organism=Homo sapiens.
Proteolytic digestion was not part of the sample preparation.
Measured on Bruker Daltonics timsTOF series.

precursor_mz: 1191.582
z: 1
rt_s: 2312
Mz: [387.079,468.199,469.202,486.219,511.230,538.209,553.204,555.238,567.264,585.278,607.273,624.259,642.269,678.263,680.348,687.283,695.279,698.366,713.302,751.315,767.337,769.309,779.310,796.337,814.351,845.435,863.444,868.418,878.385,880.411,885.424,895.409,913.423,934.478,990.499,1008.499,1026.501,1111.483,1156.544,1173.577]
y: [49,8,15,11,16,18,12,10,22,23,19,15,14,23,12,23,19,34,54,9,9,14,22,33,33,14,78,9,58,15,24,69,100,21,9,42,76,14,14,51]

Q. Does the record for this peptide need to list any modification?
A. No.

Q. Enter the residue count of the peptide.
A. A total of 11 residues.

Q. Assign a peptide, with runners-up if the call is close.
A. QEAPESATVIF (confident)

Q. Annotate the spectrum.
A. internal PESAT 486.22, b5-NH3 538.21, b5 555.24, internal PESATV 585.28, b6-H2O 624.26, b6 642.27, b7 713.30, b8-H2O 796.34, b8 814.35, y8-H2O 845.44, y8 863.44, a9 885.42, b9-H2O 895.41, b9 913.42, y9 934.48, b10-H2O 1008.50, b10 1026.50, p-H2O 1173.58

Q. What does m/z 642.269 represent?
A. The ion at m/z 642.269 is b6, corresponding to the first 6 residues (QEAPES), charge 1+.

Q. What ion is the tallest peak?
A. At m/z 913.423 the ion is b9, which denotes the first 9 residues (QEAPESATV), charge 1+.